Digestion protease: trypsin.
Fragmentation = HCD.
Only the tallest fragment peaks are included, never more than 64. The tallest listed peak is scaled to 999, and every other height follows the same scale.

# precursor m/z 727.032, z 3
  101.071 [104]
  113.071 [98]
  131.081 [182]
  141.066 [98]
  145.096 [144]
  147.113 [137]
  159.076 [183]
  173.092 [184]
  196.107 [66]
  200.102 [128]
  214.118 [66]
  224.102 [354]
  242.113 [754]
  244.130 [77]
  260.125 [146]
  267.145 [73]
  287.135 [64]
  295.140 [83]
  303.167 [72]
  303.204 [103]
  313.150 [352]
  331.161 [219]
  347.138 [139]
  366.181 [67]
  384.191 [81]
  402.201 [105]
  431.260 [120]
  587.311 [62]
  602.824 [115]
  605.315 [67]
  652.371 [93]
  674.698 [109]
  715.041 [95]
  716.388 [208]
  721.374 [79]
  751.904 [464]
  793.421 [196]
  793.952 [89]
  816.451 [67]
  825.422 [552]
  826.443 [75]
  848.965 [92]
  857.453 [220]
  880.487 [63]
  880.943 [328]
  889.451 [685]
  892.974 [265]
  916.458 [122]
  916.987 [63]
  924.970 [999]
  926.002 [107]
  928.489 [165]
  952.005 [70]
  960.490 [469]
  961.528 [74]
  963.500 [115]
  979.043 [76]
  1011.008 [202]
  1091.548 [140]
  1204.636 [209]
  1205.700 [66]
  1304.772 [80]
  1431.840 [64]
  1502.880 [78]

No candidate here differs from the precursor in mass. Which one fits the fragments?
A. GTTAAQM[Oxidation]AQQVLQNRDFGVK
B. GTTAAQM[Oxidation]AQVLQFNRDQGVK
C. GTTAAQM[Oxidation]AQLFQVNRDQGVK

Answer: B

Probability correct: 99%
Peak assignments: 101.071 -> imm(Q); 131.081 -> a2; 141.066 -> b2-18; 145.096 -> int. TA-28; 147.113 -> y1; 159.076 -> b2; 173.092 -> int. TA; 200.102 -> int. AQ; 242.113 -> b3-18; 244.130 -> int. TAA; 260.125 -> b3; 303.167 -> a4; 303.204 -> y3; 313.150 -> b4-18; 331.161 -> b4; 347.138 -> int. AQM[Oxidation]; 384.191 -> b5-18; 402.201 -> b5; 431.260 -> y4; 602.824 -> y10^2+; 716.388 -> y12^2+; 751.904 -> y13^2+; 793.421 -> y14-64^2+; 825.422 -> y14^2+; 857.453 -> y15-64^2+; 880.943 -> y15-17^2+; 889.451 -> y15^2+; 892.974 -> y16-64^2+; 916.458 -> y16-17^2+; 924.970 -> y16^2+; 928.489 -> y17-64^2+; 960.490 -> y17^2+; 963.500 -> y8; 1011.008 -> y18^2+; 1091.548 -> y9; 1204.636 -> y10